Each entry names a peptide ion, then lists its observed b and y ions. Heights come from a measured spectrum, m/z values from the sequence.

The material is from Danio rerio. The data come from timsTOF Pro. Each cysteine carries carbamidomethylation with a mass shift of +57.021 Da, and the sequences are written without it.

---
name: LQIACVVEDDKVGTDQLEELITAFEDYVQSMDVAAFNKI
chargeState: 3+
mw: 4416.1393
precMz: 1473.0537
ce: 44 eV
mz_values: [355.2340, 374.2398, 426.2711, 521.3082, 592.3453, 663.3824, 762.4509, 877.4778, 1007.4935, 1024.9854, 1072.0148, 1081.5273, 1095.5503, 1128.5569, 1185.0989, 1271.6300, 1370.6985]
intensity_values: [54, 100, 45, 53, 62, 25, 11, 28, 43, 22, 66, 56, 43, 49, 28, 13, 23]
assignment: ["b3", "y3", "b4", "y4", "y5", "y6", "y7", "y8", "b18^2", "y18^2", "b19^2", "y19^2", "y10", "b20^2", "b21^2", "b11", "b12"]

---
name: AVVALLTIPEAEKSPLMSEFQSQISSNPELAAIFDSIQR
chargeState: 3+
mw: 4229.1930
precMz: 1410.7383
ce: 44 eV
mz_values: [303.1775, 416.2616, 454.3024, 503.2936, 567.3865, 618.3206, 668.4341, 765.3890, 781.5182, 949.5101, 1020.5472, 1052.5371, 1171.6193, 1292.1906, 1359.7267]
intensity_values: [62, 100, 16, 64, 16, 33, 91, 47, 69, 18, 44, 91, 84, 47, 24]
assignment: ["y2", "y3", "b5", "y4", "b6", "y5", "b7", "y6", "b8", "y8", "y9", "y19^2", "b22^2", "b24^2", "y12"]

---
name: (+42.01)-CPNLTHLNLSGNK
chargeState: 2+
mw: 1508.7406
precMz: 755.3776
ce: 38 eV
mz_values: [318.1772, 405.2092, 518.2933, 632.3362, 745.4203, 882.4792, 983.5269, 1307.7067]
intensity_values: [39, 59, 55, 92, 47, 100, 41, 18]
assignment: ["y3", "y4", "y5", "y6", "y7", "y8", "y9", "y12"]

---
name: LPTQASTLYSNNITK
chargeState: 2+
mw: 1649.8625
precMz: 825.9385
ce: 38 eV
mz_values: [248.1605, 312.1918, 361.2445, 440.2504, 475.2875, 511.2875, 589.3304, 598.3195, 676.3624, 699.3672, 812.4512, 839.4258, 952.5098, 975.5146, 1053.5575, 1062.5466, 1140.5895, 1176.5895, 1211.6266, 1339.6852, 1403.7166, 1440.7329]
intensity_values: [55, 82, 56, 73, 42, 96, 82, 63, 15, 100, 42, 80, 32, 15, 13, 94, 13, 25, 31, 13, 68, 14]
assignment: ["y2", "b3", "y3", "b4", "y4", "b5", "y5", "b6", "y6", "b7", "b8", "y7", "y8", "b9", "y9", "b10", "y10", "b11", "y11", "y12", "b13", "y13"]

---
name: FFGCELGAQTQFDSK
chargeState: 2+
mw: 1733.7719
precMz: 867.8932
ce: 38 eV
mz_values: [234.1448, 295.1441, 349.1718, 352.1656, 496.2402, 512.1962, 624.2988, 641.2388, 725.3464, 754.3229, 811.3444, 853.4050, 882.3815, 924.4421, 981.4636, 1010.4400, 1094.5476, 1223.5902]
intensity_values: [42, 79, 83, 71, 100, 20, 71, 61, 55, 33, 38, 70, 33, 35, 71, 41, 15, 58]
assignment: ["y2", "b2", "y3", "b3", "y4", "b4", "y5", "b5", "y6", "b6", "b7", "y7", "b8", "y8", "y9", "b9", "y10", "y11"]

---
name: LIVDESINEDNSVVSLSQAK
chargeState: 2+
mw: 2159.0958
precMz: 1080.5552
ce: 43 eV
mz_values: [218.1499, 326.2438, 346.2085, 433.2405, 441.2708, 546.3246, 570.3134, 633.3566, 657.3454, 732.4250, 770.4294, 831.4935, 884.4724, 918.5255, 1013.5150, 1032.5684, 1147.5953, 1276.6379, 1390.6809, 1503.7649, 1590.7970, 1614.7858]
intensity_values: [23, 23, 15, 81, 35, 13, 6, 100, 5, 37, 12, 5, 5, 6, 21, 11, 19, 14, 6, 6, 5, 16]
assignment: ["y2", "b3", "y3", "y4", "b4", "y5", "b5", "y6", "b6", "y7", "b7", "y8", "b8", "y9", "b9", "y10", "y11", "y12", "y13", "y14", "y15", "b15"]

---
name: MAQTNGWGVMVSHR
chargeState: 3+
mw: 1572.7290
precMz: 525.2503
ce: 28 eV
mz_values: [393.2080, 399.2099, 432.1911, 486.2476, 498.2783, 514.7584, 546.2341, 603.2555, 622.3036, 629.3188, 686.3329, 721.8515, 728.3872, 785.4087, 846.3563, 971.4880, 1028.5094, 1142.5524]
intensity_values: [92, 56, 10, 85, 37, 60, 23, 19, 24, 100, 40, 51, 34, 36, 11, 31, 38, 35]
assignment: ["y7^2", "y3", "b4", "y8^2", "y4", "y9^2", "b5", "b6", "y11^2", "y5", "y12^2", "y13^2", "y6", "y7", "b8", "y8", "y9", "y10"]

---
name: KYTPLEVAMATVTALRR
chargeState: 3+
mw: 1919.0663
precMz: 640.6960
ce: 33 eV
mz_values: [292.1656, 308.6981, 331.2201, 358.2323, 393.2133, 444.3041, 451.7527, 490.2660, 509.7950, 515.3412, 517.2729, 545.3135, 594.8477, 603.3154, 603.3501, 616.3889, 659.3690, 715.4573, 715.9110, 732.3926, 764.4374, 795.4340, 814.9612, 816.5050, 831.4611, 887.5421, 896.4929, 902.4982, 1018.5826, 1089.6198, 1104.5758]
intensity_values: [81, 80, 73, 32, 83, 24, 68, 48, 13, 29, 40, 57, 89, 11, 29, 37, 57, 51, 45, 81, 100, 25, 58, 71, 25, 25, 46, 24, 42, 23, 14]
assignment: ["b2", "y5^2", "y2", "y6^2", "b3", "y3", "b8^2", "b4", "y9^2", "y4", "b9^2", "y10^2", "y11^2", "b11^2", "b5", "y5", "y12^2", "y6", "y13^2", "b6", "y14^2", "b15^2", "y15^2", "y7", "b7", "y8", "y16^2", "b8", "y9", "y10", "b10"]

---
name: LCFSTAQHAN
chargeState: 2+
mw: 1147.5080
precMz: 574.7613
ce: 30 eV
mz_values: [274.1220, 341.1568, 421.1904, 469.2154, 508.2224, 540.2525, 641.3002, 728.3322, 808.3658, 875.4006, 1016.4619, 1035.4313]
intensity_values: [91, 44, 40, 52, 25, 91, 74, 61, 29, 100, 11, 11]
assignment: ["b2", "y3", "b3", "y4", "b4", "y5", "y6", "y7", "b7", "y8", "b9", "y9"]

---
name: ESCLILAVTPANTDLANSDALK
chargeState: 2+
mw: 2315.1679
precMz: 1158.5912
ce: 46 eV
mz_values: [260.1969, 331.2340, 377.1125, 446.2609, 490.1966, 533.2930, 603.2807, 647.3359, 716.3647, 718.3730, 787.4019, 831.4570, 886.4703, 946.4840, 987.5179, 1047.5317, 1161.5746, 1329.6644, 1430.7122]
intensity_values: [79, 100, 43, 69, 83, 67, 27, 95, 36, 52, 71, 15, 17, 32, 65, 28, 16, 13, 15]
assignment: ["y2", "y3", "b3", "y4", "b4", "y5", "b5", "y6", "b6", "y7", "b7", "y8", "b8", "y9", "b9", "y10", "y11", "y13", "y14"]

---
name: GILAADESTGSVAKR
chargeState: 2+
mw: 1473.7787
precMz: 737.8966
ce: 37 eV
mz_values: [284.1969, 303.2139, 355.2340, 374.2510, 426.2711, 473.3195, 541.2980, 560.3515, 617.3729, 670.3406, 718.4206, 757.3727, 805.4526, 858.4203, 915.4418, 934.4952, 1002.4738, 1049.5222, 1101.5422, 1120.5593, 1191.5964, 1304.6804]
intensity_values: [75, 27, 80, 43, 38, 55, 47, 53, 43, 9, 90, 13, 100, 27, 15, 71, 16, 48, 22, 73, 36, 17]
assignment: ["b3", "y2", "b4", "y3", "b5", "y4", "b6", "y5", "y6", "b7", "y7", "b8", "y8", "b9", "b10", "y9", "b11", "y10", "b12", "y11", "y12", "y13"]

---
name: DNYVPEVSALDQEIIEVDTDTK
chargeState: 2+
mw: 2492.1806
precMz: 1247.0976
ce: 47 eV
mz_values: [248.1605, 363.1874, 393.1405, 464.2351, 492.2089, 579.2620, 678.3304, 807.3730, 817.3727, 904.4047, 920.4571, 1088.5259, 1405.6693]
intensity_values: [48, 46, 91, 71, 33, 20, 100, 83, 16, 14, 13, 52, 54]
assignment: ["y2", "y3", "b3", "y4", "b4", "y5", "y6", "y7", "b7", "b8", "y8", "b10", "y12"]

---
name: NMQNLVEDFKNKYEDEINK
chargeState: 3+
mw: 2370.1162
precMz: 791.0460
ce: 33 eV
mz_values: [261.1557, 374.1493, 374.1796, 374.2398, 455.7113, 488.1922, 503.2824, 576.7802, 601.2762, 618.3093, 700.3447, 714.3619, 747.3519, 771.8754, 836.3967, 877.4143, 885.9308, 934.9278, 942.4729, 999.4944, 1038.5103, 1063.5237, 1129.0439]
intensity_values: [11, 52, 29, 21, 30, 63, 57, 66, 42, 13, 40, 59, 10, 10, 36, 42, 31, 46, 27, 100, 52, 55, 23]
assignment: ["y2", "b3", "y6^2", "y3", "y7^2", "b4", "y4", "y9^2", "b5", "y5", "b6", "y11^2", "y6", "y12^2", "y13^2", "b14^2", "y14^2", "b15^2", "y15^2", "y16^2", "y8", "y17^2", "y18^2"]